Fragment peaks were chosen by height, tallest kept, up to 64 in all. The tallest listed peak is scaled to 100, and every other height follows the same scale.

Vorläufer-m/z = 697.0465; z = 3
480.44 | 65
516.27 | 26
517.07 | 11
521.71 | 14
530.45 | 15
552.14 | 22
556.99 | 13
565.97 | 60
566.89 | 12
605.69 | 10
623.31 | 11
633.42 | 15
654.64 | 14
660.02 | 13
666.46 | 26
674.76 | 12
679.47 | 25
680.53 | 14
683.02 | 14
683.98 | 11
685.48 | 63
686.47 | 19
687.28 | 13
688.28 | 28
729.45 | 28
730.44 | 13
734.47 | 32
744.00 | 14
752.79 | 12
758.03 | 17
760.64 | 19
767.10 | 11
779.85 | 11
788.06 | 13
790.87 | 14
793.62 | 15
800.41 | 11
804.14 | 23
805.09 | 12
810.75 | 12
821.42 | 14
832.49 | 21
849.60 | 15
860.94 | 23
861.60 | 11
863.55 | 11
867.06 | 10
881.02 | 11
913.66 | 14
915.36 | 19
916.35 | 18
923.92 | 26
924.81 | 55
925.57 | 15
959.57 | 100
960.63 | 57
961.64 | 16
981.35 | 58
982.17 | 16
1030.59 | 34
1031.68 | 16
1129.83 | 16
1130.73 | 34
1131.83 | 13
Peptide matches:
* KLQLSDFKVAPQTSSSQPK, secure, 99%
Modified residues: none; Formula: C92H153N25O30; Error: -1.8 ppm; Intensity explained: 41%; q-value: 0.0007; Residues whose order the peaks leave open: Q3-L4, K8-V9, P11-Q12, S14-K19
What each peak is:
633.42  y6
734.47  y7
959.57  y9
480.44  y9++
1030.59  y10
760.64  y14++
804.14  y15++
924.81  y17++
981.35  y18++
685.48  b6
832.49  b7
530.45  b9++
1130.73  b10
686.47  b6 isotope
1031.68  y10 isotope
1131.83  b10 isotope

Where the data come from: The study's record names Mesomycoplasma hyopneumoniae J and Mesomycoplasma hyopneumoniae 7448. Recorded for this sample: strain: 7448; treatment: control (no stress). The protein sample was treated with trypsin for digestion. MS instrument: LTQ Orbitrap Elite | fragmentation: CID. Fragment masses are of low resolution, good to about 0.5 m/z.